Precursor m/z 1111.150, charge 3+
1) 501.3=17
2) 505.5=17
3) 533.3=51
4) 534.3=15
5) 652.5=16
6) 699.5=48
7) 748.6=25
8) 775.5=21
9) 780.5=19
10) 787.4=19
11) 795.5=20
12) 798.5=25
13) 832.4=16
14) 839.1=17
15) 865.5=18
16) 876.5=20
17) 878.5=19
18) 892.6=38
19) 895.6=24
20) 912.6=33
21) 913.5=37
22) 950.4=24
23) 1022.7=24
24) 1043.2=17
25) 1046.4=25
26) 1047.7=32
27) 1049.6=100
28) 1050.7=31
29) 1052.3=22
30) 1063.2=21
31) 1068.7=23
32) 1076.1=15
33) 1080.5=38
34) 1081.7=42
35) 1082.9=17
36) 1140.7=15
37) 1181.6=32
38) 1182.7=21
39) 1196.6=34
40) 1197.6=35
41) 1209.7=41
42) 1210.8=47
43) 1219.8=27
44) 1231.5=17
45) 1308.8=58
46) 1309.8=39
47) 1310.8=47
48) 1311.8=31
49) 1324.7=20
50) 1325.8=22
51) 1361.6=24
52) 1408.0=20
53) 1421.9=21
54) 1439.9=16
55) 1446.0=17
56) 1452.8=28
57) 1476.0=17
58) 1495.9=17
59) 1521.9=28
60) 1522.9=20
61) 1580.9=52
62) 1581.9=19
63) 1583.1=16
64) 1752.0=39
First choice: GNHYWEYVFQQQPSQEEC(+57.02)EGSSQPAAFK
Match confidence: 0.99
Competing matches: none
Modifications: carbamidomethylation on C18
Formula: C147H203N39O49S
Calculated monoisotopic mass: 3330.4313 Da
Bond coverage: 12 of 27
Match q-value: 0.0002
From protein: Uncharacterized protein (JEQ12_003274, A0A6P7EIG0)
Location: 269-296
Organism: Ovis aries
Neutral mass: 3330.428 Da
Order not shown by the fragments: G1-E6, P13-E16, C18-E19, G20-S21, S22-Q23, P24-K28
Fragment ions: y5 = 533.3, y5 M+1 = 534.3, y7 = 748.6, y14-H2O++ = 775.5, b6 = 787.4, y16++ = 876.5, y9 = 892.6, b7 = 950.4, b8 = 1049.6, b8 M+1 = 1050.7, y19++ = 1068.7, b17++ = 1076.1, y11 = 1181.6, y11 M+1 = 1182.7, b9 = 1196.6, y12 = 1310.8, y12 M+1 = 1311.8, b10 = 1324.7, y24-H2O++ or y13-H2O = 1421.9, b24-H2O++ or y13 = 1439.9, b11 = 1452.8, y26++ or b12 = 1580.9, y16 = 1752.0

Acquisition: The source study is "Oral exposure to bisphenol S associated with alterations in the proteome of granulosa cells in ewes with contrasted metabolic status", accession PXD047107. This sample is of Ovis aries origin. Protease used: trypsin. Measurements were performed with LTQ Orbitrap Velos as the instrument. Fragment masses are of low resolution, good to about 0.5 m/z.